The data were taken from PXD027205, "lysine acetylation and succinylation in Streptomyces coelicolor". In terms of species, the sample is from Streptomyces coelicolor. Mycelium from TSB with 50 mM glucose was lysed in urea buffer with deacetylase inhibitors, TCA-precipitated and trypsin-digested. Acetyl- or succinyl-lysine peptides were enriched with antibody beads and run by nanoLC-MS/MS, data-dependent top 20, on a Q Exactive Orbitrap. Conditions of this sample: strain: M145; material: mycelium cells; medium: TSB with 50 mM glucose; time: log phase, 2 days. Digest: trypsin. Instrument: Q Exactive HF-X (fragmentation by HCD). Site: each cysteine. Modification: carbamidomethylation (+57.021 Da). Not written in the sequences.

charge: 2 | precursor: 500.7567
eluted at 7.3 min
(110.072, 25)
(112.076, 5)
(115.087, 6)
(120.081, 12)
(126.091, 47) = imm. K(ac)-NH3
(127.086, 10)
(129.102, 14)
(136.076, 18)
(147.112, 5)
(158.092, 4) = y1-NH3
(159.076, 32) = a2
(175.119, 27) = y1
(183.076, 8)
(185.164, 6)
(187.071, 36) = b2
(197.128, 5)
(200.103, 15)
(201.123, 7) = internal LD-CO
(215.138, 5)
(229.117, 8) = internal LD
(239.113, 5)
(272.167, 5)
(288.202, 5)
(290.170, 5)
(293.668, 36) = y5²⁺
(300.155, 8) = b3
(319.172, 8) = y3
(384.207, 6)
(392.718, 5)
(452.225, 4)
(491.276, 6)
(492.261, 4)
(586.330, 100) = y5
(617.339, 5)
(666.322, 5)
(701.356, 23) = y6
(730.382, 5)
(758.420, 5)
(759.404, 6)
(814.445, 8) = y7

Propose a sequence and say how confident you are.
DALDPK[Acetyl]GSR (confidence 99%)